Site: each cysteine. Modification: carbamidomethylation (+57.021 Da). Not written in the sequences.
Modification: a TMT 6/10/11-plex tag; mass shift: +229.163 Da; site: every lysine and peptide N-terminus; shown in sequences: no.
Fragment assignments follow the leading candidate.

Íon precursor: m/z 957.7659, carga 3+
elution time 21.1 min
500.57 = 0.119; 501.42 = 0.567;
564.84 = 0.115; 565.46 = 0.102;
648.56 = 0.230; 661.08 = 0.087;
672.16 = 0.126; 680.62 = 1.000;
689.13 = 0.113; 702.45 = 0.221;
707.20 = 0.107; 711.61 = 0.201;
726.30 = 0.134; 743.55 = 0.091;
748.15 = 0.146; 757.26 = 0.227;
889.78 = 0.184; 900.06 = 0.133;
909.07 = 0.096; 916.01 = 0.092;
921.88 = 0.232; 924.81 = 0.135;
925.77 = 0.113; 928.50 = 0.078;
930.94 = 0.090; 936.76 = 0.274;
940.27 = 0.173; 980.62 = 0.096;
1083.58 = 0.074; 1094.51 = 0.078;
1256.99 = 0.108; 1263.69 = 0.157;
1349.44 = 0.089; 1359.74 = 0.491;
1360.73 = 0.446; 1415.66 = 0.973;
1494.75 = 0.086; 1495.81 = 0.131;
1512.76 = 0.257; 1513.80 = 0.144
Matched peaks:
707.20 → y6
980.62 → y9
1094.51 → y10
1359.74 → y13
680.62 → y13++
726.30 → b5
1512.76 → b12
757.26 → b12++
889.78 → b15++
1256.99 → b22++
1349.44 → b24++
1494.75 → b12-H2O
748.15 → b12-H2O++
1360.73 → y13 isotope
1513.80 → b12 isotope
Best match: SGTNHYSTSSCTPPANGTDSIM(+15.99)ANR (very likely)
Modified residues: oxidation on M22 | Mass error: -0.1 ppm | Explained intensity: 43% | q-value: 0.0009 | Protein: Transcription factor 4 (TCF4, P15884) | Location: 286-310 | Taxon: Homo sapiens | Residues whose order the peaks leave open: S1-H5, Y6-T12, P13-A15, G17-D19, S20-M22, A23-N24

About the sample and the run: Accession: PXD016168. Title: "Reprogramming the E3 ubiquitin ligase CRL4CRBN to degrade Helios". The sample originates from Homo sapiens. Conditions of this sample: run type: fraction series; strain: Jurkat; material: cells; health: T-cell acute lymphoblastic leukemia cell line; time: 4 hours; tmt channels: vehicle (DMSO) x3, ALV1 1 µM, ALV2 1 µM; fraction: 19. Protein cleavage by trypsin. Note that the data were acquired on Orbitrap Fusion Lumos with CID fragmentation. Fragment tolerance: 0.5 m/z.